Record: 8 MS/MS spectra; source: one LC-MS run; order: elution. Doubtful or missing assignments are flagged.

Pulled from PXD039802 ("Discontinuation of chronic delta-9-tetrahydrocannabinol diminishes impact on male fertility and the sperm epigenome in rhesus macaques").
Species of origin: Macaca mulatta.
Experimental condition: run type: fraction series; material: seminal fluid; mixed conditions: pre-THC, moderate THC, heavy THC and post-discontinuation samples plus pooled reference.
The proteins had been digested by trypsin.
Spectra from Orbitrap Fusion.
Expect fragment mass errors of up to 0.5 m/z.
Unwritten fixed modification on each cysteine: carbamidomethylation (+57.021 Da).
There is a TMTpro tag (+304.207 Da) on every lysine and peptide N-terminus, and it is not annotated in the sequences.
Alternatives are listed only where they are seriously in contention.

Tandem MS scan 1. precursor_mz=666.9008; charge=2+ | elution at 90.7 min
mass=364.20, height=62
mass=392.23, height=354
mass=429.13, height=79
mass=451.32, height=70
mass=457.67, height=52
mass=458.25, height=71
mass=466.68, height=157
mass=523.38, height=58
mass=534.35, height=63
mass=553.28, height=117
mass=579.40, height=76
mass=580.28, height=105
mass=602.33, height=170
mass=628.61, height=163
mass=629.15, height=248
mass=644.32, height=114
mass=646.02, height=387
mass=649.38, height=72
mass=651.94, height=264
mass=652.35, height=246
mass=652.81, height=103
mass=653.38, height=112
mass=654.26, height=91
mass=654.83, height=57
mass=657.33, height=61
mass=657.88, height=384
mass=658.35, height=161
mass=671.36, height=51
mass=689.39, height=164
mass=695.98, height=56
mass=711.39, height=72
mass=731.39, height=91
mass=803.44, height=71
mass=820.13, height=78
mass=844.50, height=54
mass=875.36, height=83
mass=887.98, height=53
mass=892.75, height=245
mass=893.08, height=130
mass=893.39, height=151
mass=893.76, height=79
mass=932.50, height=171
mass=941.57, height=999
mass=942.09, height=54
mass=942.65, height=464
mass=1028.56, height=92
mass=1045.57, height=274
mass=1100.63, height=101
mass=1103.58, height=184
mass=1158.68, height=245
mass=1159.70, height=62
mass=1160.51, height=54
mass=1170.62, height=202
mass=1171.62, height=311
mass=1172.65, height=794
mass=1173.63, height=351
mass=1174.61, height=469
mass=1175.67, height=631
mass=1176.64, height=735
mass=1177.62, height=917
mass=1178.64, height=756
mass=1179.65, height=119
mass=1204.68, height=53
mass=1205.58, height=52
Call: SPLSWGLLR
Confidence in the match: very strong
Source protein: Alpha-L-iduronidase (IDUA, A0A5F8ALC4); Residues: 231-239
Identified fragments: a1 (364.20); b1 (392.23); y4 (458.25); b3 (602.33); y5 (644.32); parent-H2O^2 (657.88); b4-H2O (671.36); b4 (689.39); y6 (731.39); y7 (844.50); b5 (875.36); b6 (932.50); y8 (941.57); b7 (1045.57); b8 (1158.68); b8 13C (1159.70)

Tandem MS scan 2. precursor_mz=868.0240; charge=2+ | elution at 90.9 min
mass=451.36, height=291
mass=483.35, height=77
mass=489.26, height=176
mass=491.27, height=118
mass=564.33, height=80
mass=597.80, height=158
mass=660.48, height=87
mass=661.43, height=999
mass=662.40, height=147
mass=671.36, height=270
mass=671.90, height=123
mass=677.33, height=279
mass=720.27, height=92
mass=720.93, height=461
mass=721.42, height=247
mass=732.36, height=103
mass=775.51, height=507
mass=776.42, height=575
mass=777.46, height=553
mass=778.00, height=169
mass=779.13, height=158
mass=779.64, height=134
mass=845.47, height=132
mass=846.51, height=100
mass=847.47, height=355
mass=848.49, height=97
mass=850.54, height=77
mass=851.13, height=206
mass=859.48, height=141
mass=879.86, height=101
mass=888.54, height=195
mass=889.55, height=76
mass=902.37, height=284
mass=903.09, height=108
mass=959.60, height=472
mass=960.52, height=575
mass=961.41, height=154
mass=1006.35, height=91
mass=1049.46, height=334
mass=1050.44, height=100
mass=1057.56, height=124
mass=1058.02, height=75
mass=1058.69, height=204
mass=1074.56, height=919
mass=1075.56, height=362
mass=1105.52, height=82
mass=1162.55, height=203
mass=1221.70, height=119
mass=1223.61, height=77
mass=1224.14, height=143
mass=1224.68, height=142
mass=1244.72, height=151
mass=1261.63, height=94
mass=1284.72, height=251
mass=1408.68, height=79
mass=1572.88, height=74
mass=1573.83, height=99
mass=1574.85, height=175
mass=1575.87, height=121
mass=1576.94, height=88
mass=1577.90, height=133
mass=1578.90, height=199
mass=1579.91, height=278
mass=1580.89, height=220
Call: GEWVALNPLK
Confidence in the match: very strong
Identified fragments: y1 (451.36); b2 (491.27); y2 (564.33); y3 (661.43); y3 13C (662.40); b3 (677.33); y4 (775.51); b4 (776.42); b5 (847.47); b5 13C (848.49); y5 (888.54); y5 13C (889.55); y6 (959.60); b6 (960.52); b6 13C (961.41); b7-NH3 (1057.56); y7 (1058.69); b7 (1074.56); b7 13C (1075.56); y8 (1244.72); b9 (1284.72)

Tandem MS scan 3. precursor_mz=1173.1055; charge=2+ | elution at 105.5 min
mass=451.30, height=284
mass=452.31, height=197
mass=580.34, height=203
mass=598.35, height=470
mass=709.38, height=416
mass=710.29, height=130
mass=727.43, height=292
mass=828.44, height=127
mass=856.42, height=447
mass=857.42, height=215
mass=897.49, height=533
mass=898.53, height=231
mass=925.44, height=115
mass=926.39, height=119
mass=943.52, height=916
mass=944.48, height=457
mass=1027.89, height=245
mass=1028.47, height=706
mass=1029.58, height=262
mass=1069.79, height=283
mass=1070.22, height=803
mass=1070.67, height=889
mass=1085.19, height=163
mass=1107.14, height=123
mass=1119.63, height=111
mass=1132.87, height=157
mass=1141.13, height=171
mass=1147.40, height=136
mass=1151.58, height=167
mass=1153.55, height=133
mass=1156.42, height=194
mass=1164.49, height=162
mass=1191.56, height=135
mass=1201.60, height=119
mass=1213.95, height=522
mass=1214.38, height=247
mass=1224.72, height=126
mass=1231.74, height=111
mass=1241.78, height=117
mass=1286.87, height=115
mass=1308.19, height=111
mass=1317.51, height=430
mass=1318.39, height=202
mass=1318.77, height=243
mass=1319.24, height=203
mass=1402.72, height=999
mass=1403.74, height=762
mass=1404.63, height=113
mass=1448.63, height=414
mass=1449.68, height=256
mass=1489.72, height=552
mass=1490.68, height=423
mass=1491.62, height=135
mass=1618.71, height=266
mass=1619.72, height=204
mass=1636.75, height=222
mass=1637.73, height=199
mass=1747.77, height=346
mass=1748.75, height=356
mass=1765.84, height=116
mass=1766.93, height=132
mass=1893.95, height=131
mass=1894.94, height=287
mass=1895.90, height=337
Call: FQEFSPNYMGLEFK
Confidence in the match: very strong
Source protein: Ephrin-B1 (EFNB1, G7NRT3); Residues: 114-127
Identified fragments: y1 (451.30); b2 (580.34); y2 (598.35); b3 (709.38); b3 13C (710.29); y3 (727.43); a4 (828.44); b4 (856.42); b4 13C (857.42); y5 (897.49); y5 13C (898.53); b5-H2O (925.44); b5-NH3 (926.39); b5 (943.52); b5 13C (944.48); y6 (1028.47); y6 13C (1029.58); y7 (1191.56); b8 (1317.51); b8 13C (1318.39); y9 (1402.72); y9 13C (1403.74); b9 (1448.63); b9 13C (1449.68); y10 (1489.72); y10 13C (1490.68); b11 (1618.71); b11 13C (1619.72); y11 (1636.75); y11 13C (1637.73); b12 (1747.77); b12 13C (1748.75); y12 (1765.84); y12 13C (1766.93); y13 (1893.95); b13 (1894.94); b13 13C (1895.90)

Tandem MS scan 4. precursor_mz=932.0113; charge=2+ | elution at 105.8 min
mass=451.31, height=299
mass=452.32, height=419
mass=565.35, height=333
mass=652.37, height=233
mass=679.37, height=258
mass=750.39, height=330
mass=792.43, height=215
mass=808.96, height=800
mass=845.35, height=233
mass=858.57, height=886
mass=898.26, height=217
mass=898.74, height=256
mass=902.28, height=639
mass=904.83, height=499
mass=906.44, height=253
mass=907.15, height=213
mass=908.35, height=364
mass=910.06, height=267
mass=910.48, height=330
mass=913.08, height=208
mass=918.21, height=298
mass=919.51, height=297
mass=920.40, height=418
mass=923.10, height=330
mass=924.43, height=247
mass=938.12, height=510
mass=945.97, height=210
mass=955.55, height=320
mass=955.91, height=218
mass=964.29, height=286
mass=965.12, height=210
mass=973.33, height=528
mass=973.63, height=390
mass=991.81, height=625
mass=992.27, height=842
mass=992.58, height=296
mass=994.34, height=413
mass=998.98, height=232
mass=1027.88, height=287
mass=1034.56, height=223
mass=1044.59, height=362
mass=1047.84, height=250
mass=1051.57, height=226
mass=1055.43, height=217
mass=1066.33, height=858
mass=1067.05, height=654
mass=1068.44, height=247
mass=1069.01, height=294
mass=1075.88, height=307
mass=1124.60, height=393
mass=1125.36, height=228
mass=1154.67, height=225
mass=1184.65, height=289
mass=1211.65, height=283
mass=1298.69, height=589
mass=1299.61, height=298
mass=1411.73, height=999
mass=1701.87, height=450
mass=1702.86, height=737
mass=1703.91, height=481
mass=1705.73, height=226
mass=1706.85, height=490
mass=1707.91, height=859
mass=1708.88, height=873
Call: FLSSSLYTALTEAR
Confidence in the match: strong
Identified fragments: b1 (452.32); b2 (565.35); b3 (652.37); y8-H2O (906.44); parent-H2O^2 (923.10); y8 (924.43); y10 (1124.60); y11 (1211.65); y12 (1298.69); y12 13C (1299.61); y13 (1411.73)

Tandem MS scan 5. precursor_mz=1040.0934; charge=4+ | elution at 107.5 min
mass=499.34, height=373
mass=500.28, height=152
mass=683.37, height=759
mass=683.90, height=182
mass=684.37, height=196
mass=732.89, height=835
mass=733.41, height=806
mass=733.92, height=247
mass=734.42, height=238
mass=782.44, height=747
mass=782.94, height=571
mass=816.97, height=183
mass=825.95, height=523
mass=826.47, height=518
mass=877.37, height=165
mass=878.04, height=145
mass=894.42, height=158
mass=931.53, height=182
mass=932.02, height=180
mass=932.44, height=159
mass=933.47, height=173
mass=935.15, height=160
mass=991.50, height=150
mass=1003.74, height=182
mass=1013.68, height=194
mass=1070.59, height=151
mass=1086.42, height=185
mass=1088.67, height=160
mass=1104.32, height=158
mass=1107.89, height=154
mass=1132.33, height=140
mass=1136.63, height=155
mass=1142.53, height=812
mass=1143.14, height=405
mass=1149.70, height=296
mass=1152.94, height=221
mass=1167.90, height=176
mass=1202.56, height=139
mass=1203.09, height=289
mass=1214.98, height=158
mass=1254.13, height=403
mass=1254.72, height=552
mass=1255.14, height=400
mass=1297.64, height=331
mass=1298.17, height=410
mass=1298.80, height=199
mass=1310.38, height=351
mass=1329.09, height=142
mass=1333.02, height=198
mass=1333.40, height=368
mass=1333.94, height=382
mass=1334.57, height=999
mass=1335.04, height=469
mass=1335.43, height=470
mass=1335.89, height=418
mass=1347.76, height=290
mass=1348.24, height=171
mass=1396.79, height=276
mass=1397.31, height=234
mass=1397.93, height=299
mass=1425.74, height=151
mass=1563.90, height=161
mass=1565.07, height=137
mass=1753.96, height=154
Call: IAEDKTVVVSPDIVTIDLNTFEFAKPVQR
Confidence in the match: strong
Identified fragments: y4 (499.34); y4 13C (500.28); b7^2 (683.37); b8^2 (732.89); b4 (733.41); b9^2 (782.44); b10^2 (825.95); y5 (931.53); b12^2 or y22^3 (932.02); y13^2 (935.15); y14^2 (991.50); b15^2 (1088.67); y25^3 (1142.53); y7 (1149.70); b17^2 (1203.09); y19^2 (1254.13); y20^2 (1298.17); y22^2 (1396.79); y9 (1425.74); b9 (1563.90); b9 13C (1565.07); y12 (1753.96)

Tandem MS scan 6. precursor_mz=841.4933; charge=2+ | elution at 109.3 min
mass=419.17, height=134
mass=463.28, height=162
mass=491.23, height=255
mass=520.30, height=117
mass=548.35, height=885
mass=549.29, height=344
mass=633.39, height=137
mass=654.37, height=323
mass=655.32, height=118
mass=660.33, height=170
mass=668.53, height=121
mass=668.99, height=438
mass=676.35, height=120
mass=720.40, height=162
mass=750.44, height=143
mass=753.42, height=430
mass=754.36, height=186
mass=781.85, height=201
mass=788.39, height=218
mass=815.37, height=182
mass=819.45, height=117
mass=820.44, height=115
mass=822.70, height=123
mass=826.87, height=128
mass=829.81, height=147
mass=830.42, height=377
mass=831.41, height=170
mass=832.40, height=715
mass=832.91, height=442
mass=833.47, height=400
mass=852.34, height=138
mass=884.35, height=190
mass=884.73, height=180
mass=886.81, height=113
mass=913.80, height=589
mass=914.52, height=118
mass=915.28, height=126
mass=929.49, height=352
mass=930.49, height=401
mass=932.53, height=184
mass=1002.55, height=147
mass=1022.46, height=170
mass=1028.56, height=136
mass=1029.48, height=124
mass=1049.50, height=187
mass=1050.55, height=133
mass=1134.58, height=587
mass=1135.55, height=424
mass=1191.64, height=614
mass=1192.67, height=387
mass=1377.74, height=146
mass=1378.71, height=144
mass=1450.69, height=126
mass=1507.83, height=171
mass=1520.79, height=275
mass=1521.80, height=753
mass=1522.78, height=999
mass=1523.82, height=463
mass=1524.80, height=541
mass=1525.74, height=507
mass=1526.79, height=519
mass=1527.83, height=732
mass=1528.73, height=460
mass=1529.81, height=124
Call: NTLSLVSDFIIR
Confidence in the match: very strong
Identified fragments: b1 (419.17); b2 (520.30); y4 (548.35); y4 13C (549.29); b3 (633.39); b4 (720.40); y6 (750.44); b5-H2O (815.37); parent-H2O^2 (832.40); b6-H2O (914.52); b6 (932.53); b7-NH3 (1002.55); y9 (1049.50); y9 13C (1050.55); b8 (1134.58); b8 13C (1135.55); b10-NH3 (1377.74); b10-NH3 13C (1378.71); b11 (1507.83)

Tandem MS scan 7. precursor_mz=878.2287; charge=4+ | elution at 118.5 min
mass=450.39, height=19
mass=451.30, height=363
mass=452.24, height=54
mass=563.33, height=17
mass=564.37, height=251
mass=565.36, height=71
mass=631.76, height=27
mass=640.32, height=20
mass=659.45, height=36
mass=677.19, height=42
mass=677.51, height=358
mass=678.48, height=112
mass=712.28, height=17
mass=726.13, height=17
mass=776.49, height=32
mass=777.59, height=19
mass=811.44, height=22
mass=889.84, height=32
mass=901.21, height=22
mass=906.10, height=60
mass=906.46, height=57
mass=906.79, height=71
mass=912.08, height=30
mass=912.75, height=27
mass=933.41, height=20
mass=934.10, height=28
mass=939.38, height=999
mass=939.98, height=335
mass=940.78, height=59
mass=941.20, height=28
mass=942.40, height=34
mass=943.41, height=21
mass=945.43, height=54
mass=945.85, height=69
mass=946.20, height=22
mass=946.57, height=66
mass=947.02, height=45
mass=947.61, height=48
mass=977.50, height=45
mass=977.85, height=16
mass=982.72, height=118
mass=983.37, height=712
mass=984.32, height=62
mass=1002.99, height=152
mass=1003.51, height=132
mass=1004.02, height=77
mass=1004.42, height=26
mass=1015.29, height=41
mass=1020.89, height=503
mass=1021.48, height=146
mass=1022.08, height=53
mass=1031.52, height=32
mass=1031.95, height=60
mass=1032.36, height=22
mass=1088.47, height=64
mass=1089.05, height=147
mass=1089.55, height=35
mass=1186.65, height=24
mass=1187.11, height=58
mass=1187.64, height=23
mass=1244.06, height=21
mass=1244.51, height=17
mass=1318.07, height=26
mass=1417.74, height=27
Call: ENFLHMSVQSDDALLGNPVNFTVILK
Confidence in the match: very strong
Identified fragments: y1 (451.30); y1 13C (452.24); y2 (564.37); y2 13C (565.36); y3 (677.51); y3 13C (678.48); y4 (776.49); y4 13C (777.59); y23^3 (939.38); b5 (945.43); b14^2 (946.57); b15^2 (1002.99); b16^2 (1031.52); b19^2 (1186.65)

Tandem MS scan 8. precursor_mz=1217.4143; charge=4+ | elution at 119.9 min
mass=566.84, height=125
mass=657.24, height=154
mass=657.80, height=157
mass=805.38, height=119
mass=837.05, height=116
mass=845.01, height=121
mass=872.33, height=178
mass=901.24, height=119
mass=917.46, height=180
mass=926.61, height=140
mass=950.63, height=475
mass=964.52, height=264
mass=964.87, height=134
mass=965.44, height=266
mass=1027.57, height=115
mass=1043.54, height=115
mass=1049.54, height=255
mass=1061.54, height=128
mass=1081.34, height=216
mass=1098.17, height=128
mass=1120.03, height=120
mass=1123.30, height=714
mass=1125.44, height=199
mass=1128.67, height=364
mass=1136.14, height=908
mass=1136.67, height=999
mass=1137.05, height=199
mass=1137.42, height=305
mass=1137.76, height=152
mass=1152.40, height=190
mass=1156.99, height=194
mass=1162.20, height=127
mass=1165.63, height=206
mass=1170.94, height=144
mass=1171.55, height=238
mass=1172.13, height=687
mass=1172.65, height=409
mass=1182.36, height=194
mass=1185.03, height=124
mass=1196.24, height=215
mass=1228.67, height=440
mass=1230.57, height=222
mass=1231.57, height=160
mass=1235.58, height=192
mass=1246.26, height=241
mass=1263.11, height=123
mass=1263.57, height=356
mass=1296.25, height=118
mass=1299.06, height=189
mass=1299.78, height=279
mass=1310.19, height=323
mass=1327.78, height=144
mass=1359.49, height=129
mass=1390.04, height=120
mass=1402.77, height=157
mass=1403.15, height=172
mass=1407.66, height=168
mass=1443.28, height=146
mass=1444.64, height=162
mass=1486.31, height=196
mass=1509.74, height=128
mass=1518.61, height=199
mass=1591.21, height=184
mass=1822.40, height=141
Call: AIAANEADAVTLDAGLVYDAYLAPNNLKPVVAEFYGSK
Confidence in the match: weak
Identified fragments: b17^2 (950.63); b8-NH3 (1043.54); b20^2 (1125.44); y15^2 (1136.14); y16^2 (1172.13); y17^2 (1228.67); b10 (1230.57); b10 13C (1231.57); y29^3 (1246.26); b22^2 (1263.57); b23^2 (1299.06); y18^2 (1310.19); y20^2 (1403.15); b12 (1444.64)